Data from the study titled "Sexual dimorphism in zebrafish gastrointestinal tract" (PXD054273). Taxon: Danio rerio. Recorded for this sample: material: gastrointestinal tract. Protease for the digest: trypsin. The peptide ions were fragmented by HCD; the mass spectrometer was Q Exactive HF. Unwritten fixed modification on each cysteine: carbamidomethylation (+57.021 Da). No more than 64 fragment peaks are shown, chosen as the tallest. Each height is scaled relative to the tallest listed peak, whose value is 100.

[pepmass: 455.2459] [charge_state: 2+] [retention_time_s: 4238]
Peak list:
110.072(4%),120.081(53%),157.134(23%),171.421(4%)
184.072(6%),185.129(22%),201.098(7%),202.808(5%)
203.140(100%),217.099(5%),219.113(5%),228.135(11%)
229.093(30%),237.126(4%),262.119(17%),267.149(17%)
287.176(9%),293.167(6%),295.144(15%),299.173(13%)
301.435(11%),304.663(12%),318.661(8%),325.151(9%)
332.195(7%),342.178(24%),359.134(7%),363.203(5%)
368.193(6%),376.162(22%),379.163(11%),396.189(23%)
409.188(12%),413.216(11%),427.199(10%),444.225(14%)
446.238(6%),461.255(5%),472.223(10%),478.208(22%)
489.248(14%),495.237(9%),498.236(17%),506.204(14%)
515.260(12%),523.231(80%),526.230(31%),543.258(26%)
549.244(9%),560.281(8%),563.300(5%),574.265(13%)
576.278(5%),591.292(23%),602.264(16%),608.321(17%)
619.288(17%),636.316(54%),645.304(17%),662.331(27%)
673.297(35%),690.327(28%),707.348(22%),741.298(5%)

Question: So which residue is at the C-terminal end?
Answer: A (alanine).

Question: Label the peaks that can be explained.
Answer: 120.081: F immonium | 185.129: y2-H2O+ | 203.140: y2+ | 267.149: a2+ | 295.144: b2+ | 299.173: internal-NLA | 342.178: internal-NNL | 376.162: internal-FNN | 409.188: b3+ | 413.216: internal-NNLA | 446.238: precursor-H2O++ | 489.248: internal-FNNL | 495.237: a4+ | 506.204: b4-NH3+ | 523.231: b4+ | 608.321: a5+ | 619.288: b5-NH3+ | 636.316: b5+ | 690.327: b6-NH3+ | 707.348: b6+

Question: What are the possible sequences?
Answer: FFNNLALA - 98%

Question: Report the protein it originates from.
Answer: Hemoglobin subunit alpha (hbaa1, Q90487), residues 130 to 137 (not unique: other genes encoding it, 1).

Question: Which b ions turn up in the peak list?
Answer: b2, b3, b4, b5 and b6.